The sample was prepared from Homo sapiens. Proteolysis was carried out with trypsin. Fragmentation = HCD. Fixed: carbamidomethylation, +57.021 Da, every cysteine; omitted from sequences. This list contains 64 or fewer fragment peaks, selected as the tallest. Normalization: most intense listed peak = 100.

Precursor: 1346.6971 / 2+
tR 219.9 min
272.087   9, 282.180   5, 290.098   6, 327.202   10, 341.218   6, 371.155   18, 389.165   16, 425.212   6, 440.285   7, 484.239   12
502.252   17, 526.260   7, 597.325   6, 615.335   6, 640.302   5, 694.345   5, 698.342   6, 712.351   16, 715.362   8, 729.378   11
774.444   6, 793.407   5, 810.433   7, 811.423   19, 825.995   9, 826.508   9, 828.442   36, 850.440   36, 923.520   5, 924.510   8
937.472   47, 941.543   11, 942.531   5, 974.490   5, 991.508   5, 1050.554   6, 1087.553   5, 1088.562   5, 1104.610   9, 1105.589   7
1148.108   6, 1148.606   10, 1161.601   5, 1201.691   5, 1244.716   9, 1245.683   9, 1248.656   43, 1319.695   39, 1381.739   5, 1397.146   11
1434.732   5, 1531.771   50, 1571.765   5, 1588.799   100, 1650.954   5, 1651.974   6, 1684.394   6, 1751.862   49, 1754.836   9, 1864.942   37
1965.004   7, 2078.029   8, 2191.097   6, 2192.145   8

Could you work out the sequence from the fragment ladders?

From precursor m/z 1346.6971 and charge 2+, the neutral mass comes to 2691.380 Da.

y series, C-terminal residue first, counted from water plus a proton (19.018):
y(n) 425.212: +406.194 = a gap (residues unknown)
y(n) 526.260: +101.048 = T
y(n) 640.302: +114.042 = N
y(n) 850.440: +210.138 = a mass that would fit L/I + P
y(n) 937.472: +87.032 = S
y(n) 1050.554: +113.082 = L/I
y(n) 1248.656: +198.102 = a mass that would fit P + T
y(n) 1319.695: +71.039 = A
y(n) 1434.732: +115.037 = D
y(n) 1531.771: +97.039 = P
y(n) 1588.799: +57.028 = G
y(n) 1751.862: +163.063 = Y
y(n) 1864.942: +113.080 = L/I
Last y -> MH+ (whole peptide): 827.44 = a gap (residues unknown)

For the b series, read from the N-terminus and start from a proton (1.007):
b(n) 290.098: +289.091 = a mass that would fit C(+57.02) + E
b(n) 389.165: +99.067 = V
b(n) 502.252: +113.087 = L/I
b(n) 615.335: +113.083 = L/I
b(n) 729.378: +114.043 = N
b(n) 828.442: +99.064 = V
b(n) 941.543: +113.101 = L/I

Sequence with mass gaps: [289.091]VLLNVLYGPDA[198.102]LS[210.138]NT[406.194]. L is written for L/I.

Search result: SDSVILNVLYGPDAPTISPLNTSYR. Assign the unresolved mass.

289.091 Da is SDS, whose residues add up to 289.091.
198.102 Da is PT, whose residues add up to 198.100.
210.138 Da is PL, whose residues add up to 210.137.
406.194 Da is SYR, whose residues add up to 406.196.
The whole peptide comes to 2691.376 Da, against 2691.380 measured.

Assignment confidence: very strong
Matched peaks:
1588.799: y15
1531.771: y14
1751.862: y16
937.472: y8
1248.656: y11
1319.695: y12
1864.942: y17
828.442: b8
850.440: y7
811.423: b8-NH3
371.155: b4-H2O
502.252: b5
712.351: b7-NH3
389.165: b4
484.239: b5-H2O
729.378: b7
941.543: b9
327.202: LNV internal
1245.683: y23²⁺
272.087: b3-H2O
2078.029: y19
924.510: b9-NH3
440.285: VILN internal
810.433: b8-H2O
526.260: y4
615.335: b6
597.325: b6-H2O
1050.554: y9
290.098: b3
425.212: y3
341.218: ILN internal
1088.562: b10-NH3 iso1
923.520: b9-H2O
1571.765: y15-NH3
640.302: y5
1434.732: y13
1087.553: b10-NH3
1161.601: b11